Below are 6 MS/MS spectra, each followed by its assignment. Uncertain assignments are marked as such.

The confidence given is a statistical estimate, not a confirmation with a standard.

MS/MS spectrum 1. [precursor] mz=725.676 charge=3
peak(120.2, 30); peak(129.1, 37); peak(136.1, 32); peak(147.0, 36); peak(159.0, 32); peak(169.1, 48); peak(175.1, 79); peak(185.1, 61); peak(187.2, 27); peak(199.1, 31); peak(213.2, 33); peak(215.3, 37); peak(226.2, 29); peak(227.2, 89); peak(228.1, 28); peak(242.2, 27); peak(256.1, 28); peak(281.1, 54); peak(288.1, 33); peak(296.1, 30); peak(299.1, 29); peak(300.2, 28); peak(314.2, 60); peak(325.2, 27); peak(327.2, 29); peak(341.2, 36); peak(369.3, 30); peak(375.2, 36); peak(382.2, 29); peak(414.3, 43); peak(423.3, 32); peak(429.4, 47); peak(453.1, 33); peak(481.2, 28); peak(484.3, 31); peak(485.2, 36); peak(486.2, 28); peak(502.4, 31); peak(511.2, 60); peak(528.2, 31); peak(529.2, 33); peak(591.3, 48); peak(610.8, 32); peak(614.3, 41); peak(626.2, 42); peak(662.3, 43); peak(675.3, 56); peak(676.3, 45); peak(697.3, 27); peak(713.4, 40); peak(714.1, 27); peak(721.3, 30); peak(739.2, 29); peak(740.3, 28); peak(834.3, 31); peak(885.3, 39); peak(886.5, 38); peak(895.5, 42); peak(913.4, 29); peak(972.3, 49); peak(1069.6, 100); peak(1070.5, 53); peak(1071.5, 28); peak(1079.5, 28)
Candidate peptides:
- KPVADCVIS(ph)IPSFFTDAER: high
Peak labels:
peak(120.2, 30) [Imm-F]; peak(129.1, 37) [?]; peak(136.1, 32) [?]; peak(147.0, 36) [?]; peak(159.0, 32) [?]; peak(169.1, 48) [?]; peak(175.1, 79) [y1]; peak(185.1, 61) [?]; peak(187.2, 27) [?]; peak(199.1, 31) [?]; peak(213.2, 33) [?]; peak(215.3, 37) [?]; peak(226.2, 29) [b2]; peak(227.2, 89) [?]; peak(228.1, 28) [?]; peak(242.2, 27) [?]; peak(256.1, 28) [b5++]; peak(281.1, 54) [?]; peak(288.1, 33) [?]; peak(296.1, 30) [y5++]; peak(299.1, 29) [?]; peak(300.2, 28) [?]; peak(314.2, 60) [?]; peak(325.2, 27) [b3]; peak(327.2, 29) [?]; peak(341.2, 36) [?]; peak(369.3, 30) [?]; peak(375.2, 36) [y3]; peak(382.2, 29) [?]; peak(414.3, 43) [?]; peak(423.3, 32) [?]; peak(429.4, 47) [?]; peak(453.1, 33) [?]; peak(481.2, 28) [?]; peak(484.3, 31) [?]; peak(485.2, 36) [?]; peak(486.2, 28) [?]; peak(502.4, 31) [?]; peak(511.2, 60) [b5]; peak(528.2, 31) [?]; peak(529.2, 33) [?]; peak(591.3, 48) [y5]; peak(610.8, 32) [?]; peak(614.3, 41) [b6]; peak(626.2, 42) [?]; peak(662.3, 43) [?]; peak(675.3, 56) [y11++]; peak(676.3, 45) [?]; peak(697.3, 27) [?]; peak(713.4, 40) [b7]; peak(714.1, 27) [?]; peak(721.3, 30) [?]; peak(739.2, 29) [?]; peak(740.3, 28) [?]; peak(834.3, 31) [?]; peak(885.3, 39) [y7]; peak(886.5, 38) [?]; peak(895.5, 42) [?]; peak(913.4, 29) [?]; peak(972.3, 49) [y8]; peak(1069.6, 100) [y9]; peak(1070.5, 53) [y9 isotope]; peak(1071.5, 28) [?]; peak(1079.5, 28) [?]

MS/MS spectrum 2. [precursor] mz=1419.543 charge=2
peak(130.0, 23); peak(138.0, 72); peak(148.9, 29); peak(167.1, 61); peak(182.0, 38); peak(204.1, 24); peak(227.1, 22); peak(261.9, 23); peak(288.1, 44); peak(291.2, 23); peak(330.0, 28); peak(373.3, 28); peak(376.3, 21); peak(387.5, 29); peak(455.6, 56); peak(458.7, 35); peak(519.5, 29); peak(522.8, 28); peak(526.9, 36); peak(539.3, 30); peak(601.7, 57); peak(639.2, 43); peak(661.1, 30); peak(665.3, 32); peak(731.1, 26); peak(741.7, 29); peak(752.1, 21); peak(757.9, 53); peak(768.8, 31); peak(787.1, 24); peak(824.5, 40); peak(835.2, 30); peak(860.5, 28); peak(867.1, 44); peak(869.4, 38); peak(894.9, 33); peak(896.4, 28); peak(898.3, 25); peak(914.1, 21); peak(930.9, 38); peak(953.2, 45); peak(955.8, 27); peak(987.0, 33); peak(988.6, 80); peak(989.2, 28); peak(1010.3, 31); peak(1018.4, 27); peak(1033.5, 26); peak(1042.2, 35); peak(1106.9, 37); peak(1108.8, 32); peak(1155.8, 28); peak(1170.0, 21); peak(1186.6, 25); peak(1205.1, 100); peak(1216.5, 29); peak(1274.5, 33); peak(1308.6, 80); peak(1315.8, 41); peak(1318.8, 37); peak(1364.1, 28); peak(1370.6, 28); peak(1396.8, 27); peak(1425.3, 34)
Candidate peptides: no peptide assigned

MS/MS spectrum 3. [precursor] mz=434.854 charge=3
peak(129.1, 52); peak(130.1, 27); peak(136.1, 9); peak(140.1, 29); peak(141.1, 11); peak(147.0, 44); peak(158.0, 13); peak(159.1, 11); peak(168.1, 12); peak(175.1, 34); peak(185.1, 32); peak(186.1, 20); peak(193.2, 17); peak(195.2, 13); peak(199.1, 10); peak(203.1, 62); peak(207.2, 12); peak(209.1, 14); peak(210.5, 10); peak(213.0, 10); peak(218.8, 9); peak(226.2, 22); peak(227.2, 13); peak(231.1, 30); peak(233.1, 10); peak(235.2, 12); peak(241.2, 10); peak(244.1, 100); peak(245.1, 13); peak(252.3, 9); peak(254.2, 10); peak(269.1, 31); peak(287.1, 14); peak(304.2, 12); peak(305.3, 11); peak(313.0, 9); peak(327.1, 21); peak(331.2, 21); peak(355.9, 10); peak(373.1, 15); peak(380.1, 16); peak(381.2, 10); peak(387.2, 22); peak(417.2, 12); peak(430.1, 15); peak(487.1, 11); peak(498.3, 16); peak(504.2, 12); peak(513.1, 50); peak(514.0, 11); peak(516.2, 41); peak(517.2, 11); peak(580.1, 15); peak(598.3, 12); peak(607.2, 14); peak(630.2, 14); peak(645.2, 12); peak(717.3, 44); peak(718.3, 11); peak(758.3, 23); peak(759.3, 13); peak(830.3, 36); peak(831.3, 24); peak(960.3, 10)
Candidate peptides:
- QGCGPAT(ph)CLFPK selected as M+1: very high
Peak labels:
peak(129.1, 52) [y1-H2O]; peak(130.1, 27) [?]; peak(136.1, 9) [?]; peak(140.1, 29) [?]; peak(141.1, 11) [?]; peak(147.0, 44) [y1]; peak(158.0, 13) [a2]; peak(159.1, 11) [?]; peak(168.1, 12) [b2-H2O]; peak(175.1, 34) [?]; peak(185.1, 32) [?]; peak(186.1, 20) [?]; peak(193.2, 17) [?]; peak(195.2, 13) [?]; peak(199.1, 10) [?]; peak(203.1, 62) [?]; peak(207.2, 12) [?]; peak(209.1, 14) [?]; peak(210.5, 10) [?]; peak(213.0, 10) [?]; peak(218.8, 9) [?]; peak(226.2, 22) [y2-H2O]; peak(227.2, 13) [?]; peak(231.1, 30) [?]; peak(233.1, 10) [?]; peak(235.2, 12) [?]; peak(241.2, 10) [?]; peak(244.1, 100) [y2]; peak(245.1, 13) [?]; peak(252.3, 9) [?]; peak(254.2, 10) [?]; peak(269.1, 31) [?]; peak(287.1, 14) [?]; peak(304.2, 12) [?]; peak(305.3, 11) [?]; peak(313.0, 9) [?]; peak(327.1, 21) [?]; peak(331.2, 21) [?]; peak(355.9, 10) [?]; peak(373.1, 15) [?]; peak(380.1, 16) [?]; peak(381.2, 10) [?]; peak(387.2, 22) [?]; peak(417.2, 12) [?]; peak(430.1, 15) [y7++]; peak(487.1, 11) [?]; peak(498.3, 16) [?]; peak(504.2, 12) [y4]; peak(513.1, 50) [?]; peak(514.0, 11) [?]; peak(516.2, 41) [?]; peak(517.2, 11) [?]; peak(580.1, 15) [?]; peak(598.3, 12) [?]; peak(607.2, 14) [y5]; peak(630.2, 14) [?]; peak(645.2, 12) [?]; peak(717.3, 44) [?]; peak(718.3, 11) [?]; peak(758.3, 23) [?]; peak(759.3, 13) [?]; peak(830.3, 36) [?]; peak(831.3, 24) [?]; peak(960.3, 10) [b10-H3PO4]

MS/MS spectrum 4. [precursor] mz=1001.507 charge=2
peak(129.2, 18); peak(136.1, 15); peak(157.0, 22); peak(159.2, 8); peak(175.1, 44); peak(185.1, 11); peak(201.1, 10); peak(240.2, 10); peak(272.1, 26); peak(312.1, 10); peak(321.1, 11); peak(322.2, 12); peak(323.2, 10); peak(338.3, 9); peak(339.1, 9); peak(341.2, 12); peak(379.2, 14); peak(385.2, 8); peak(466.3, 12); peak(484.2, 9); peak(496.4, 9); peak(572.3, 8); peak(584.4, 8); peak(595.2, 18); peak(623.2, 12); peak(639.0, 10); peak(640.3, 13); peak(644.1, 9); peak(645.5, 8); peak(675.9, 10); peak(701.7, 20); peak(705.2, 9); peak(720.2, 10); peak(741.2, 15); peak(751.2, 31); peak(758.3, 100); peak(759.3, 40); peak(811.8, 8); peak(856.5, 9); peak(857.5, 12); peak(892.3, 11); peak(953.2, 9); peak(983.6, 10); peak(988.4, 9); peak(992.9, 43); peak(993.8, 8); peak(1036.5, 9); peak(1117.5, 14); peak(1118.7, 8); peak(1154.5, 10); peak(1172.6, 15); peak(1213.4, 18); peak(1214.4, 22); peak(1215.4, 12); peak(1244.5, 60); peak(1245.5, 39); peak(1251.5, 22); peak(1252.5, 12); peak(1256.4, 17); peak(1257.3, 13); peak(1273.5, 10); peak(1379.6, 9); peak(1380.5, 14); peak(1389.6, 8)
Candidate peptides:
- LAGNS(ph)VSKRPGPYEPPPR: moderate
- LAGNSVS(ph)KRPGPYEPPPR: very low
Same sequence; the site is what is uncertain.
Peak labels (top candidate):
peak(129.2, 18) [?]; peak(136.1, 15) [Imm-Y]; peak(157.0, 22) [a2 or y1-H2O]; peak(159.2, 8) [?]; peak(175.1, 44) [y1]; peak(185.1, 11) [b2]; peak(201.1, 10) [?]; peak(240.2, 10) [?]; peak(272.1, 26) [y2]; peak(312.1, 10) [?]; peak(321.1, 11) [?]; peak(322.2, 12) [?]; peak(323.2, 10) [?]; peak(338.3, 9) [b4-H2O]; peak(339.1, 9) [?]; peak(341.2, 12) [?]; peak(379.2, 14) [?]; peak(385.2, 8) [?]; peak(466.3, 12) [y4]; peak(484.2, 9) [?]; peak(496.4, 9) [?]; peak(572.3, 8) [?]; peak(584.4, 8) [?]; peak(595.2, 18) [y5]; peak(623.2, 12) [?]; peak(639.0, 10) [?]; peak(640.3, 13) [?]; peak(644.1, 9) [?]; peak(645.5, 8) [?]; peak(675.9, 10) [?]; peak(701.7, 20) [?]; peak(705.2, 9) [?]; peak(720.2, 10) [?]; peak(741.2, 15) [y6-NH3]; peak(751.2, 31) [?]; peak(758.3, 100) [y6]; peak(759.3, 40) [y6 isotope]; peak(811.8, 8) [?]; peak(856.5, 9) [?]; peak(857.5, 12) [?]; peak(892.3, 11) [?]; peak(953.2, 9) [?]; peak(983.6, 10) [?]; peak(988.4, 9) [?]; peak(992.9, 43) [?]; peak(993.8, 8) [?]; peak(1036.5, 9) [?]; peak(1117.5, 14) [?]; peak(1118.7, 8) [?]; peak(1154.5, 10) [?]; peak(1172.6, 15) [?]; peak(1213.4, 18) [?]; peak(1214.4, 22) [?]; peak(1215.4, 12) [?]; peak(1244.5, 60) [b12]; peak(1245.5, 39) [b12 isotope]; peak(1251.5, 22) [?]; peak(1252.5, 12) [?]; peak(1256.4, 17) [?]; peak(1257.3, 13) [?]; peak(1273.5, 10) [?]; peak(1379.6, 9) [?]; peak(1380.5, 14) [y12]; peak(1389.6, 8) [b13-H2O]

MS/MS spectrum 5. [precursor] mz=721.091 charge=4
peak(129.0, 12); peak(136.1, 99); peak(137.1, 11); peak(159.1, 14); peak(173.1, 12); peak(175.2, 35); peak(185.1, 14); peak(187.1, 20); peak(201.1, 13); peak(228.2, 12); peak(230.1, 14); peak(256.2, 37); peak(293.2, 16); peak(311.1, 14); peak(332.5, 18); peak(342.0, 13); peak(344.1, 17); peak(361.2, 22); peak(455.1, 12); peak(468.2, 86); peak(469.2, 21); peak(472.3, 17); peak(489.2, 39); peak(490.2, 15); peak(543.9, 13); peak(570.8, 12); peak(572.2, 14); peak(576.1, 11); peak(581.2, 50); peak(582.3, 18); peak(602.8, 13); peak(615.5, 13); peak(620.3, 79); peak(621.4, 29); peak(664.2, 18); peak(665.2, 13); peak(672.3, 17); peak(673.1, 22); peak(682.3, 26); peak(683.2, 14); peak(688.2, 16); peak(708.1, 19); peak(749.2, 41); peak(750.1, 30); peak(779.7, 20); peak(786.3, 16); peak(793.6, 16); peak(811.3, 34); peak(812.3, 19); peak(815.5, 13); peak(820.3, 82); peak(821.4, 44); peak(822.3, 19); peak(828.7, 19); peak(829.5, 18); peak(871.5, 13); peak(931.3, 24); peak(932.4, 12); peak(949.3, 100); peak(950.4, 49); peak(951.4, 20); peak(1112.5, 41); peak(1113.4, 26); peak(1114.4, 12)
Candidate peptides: no confident match

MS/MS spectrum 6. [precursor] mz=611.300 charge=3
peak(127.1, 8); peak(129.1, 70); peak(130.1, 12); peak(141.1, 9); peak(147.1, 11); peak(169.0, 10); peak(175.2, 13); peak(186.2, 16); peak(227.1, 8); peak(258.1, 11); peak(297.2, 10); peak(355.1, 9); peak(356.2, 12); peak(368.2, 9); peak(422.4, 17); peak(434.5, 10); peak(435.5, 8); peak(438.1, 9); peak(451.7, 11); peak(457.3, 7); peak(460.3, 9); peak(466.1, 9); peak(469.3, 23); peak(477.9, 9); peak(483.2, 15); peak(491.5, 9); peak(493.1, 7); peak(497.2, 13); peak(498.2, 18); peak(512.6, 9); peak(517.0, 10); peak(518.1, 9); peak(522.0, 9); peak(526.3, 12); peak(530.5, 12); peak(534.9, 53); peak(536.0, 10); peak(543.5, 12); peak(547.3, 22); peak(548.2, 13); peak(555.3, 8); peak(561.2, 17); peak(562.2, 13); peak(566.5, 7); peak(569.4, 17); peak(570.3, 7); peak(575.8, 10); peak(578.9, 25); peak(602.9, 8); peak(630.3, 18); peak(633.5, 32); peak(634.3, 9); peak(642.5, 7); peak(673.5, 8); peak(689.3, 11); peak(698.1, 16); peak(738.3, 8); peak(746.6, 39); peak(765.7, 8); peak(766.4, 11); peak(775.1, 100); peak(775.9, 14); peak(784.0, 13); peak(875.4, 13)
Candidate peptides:
- GKGPEQS(ph)PQGRPVGTTR: very high
Peak labels:
peak(127.1, 8) [?]; peak(129.1, 70) [?]; peak(130.1, 12) [?]; peak(141.1, 9) [?]; peak(147.1, 11) [?]; peak(169.0, 10) [?]; peak(175.2, 13) [y1]; peak(186.2, 16) [b2]; peak(227.1, 8) [?]; peak(258.1, 11) [?]; peak(297.2, 10) [?]; peak(355.1, 9) [?]; peak(356.2, 12) [?]; peak(368.2, 9) [?]; peak(422.4, 17) [y8++ or b8-H2O++]; peak(434.5, 10) [?]; peak(435.5, 8) [?]; peak(438.1, 9) [?]; peak(451.7, 11) [?]; peak(457.3, 7) [?]; peak(460.3, 9) [?]; peak(466.1, 9) [?]; peak(469.3, 23) [b5]; peak(477.9, 9) [?]; peak(483.2, 15) [?]; peak(491.5, 9) [?]; peak(493.1, 7) [?]; peak(497.2, 13) [?]; peak(498.2, 18) [?]; peak(512.6, 9) [?]; peak(517.0, 10) [?]; peak(518.1, 9) [?]; peak(522.0, 9) [?]; peak(526.3, 12) [?]; peak(530.5, 12) [?]; peak(534.9, 53) [y10++]; peak(536.0, 10) [?]; peak(543.5, 12) [?]; peak(547.3, 22) [?]; peak(548.2, 13) [?]; peak(555.3, 8) [?]; peak(561.2, 17) [?]; peak(562.2, 13) [?]; peak(566.5, 7) [?]; peak(569.4, 17) [y11-H3PO4++ or a6]; peak(570.3, 7) [?]; peak(575.8, 10) [?]; peak(578.9, 25) [prec-H3PO4+++]; peak(602.9, 8) [?]; peak(630.3, 18) [y6]; peak(633.5, 32) [y12-H3PO4++]; peak(634.3, 9) [?]; peak(642.5, 7) [?]; peak(673.5, 8) [?]; peak(689.3, 11) [?]; peak(698.1, 16) [y13-H3PO4++]; peak(738.3, 8) [?]; peak(746.6, 39) [y14-H3PO4++ or y13++]; peak(765.7, 8) [?]; peak(766.4, 11) [?]; peak(775.1, 100) [y15-H3PO4++]; peak(775.9, 14) [?]; peak(784.0, 13) [?]; peak(875.4, 13) [?]

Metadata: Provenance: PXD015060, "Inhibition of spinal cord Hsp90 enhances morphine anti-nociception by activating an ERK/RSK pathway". The material is from Mus musculus. The study asks how inhibiting Hsp90 in the spinal cord changes mu-opioid receptor signaling and morphine pain relief in mice. For proteomics, spinal cord lysates from mice treated intrathecally with the Hsp90 inhibitor 17-AAG or with vehicle (3 mice each) were compared by label-free quantitative proteomics. Spectrometer: Orbitrap Fusion Lumos. The fragment scans are low resolution (about ±0.5 m/z).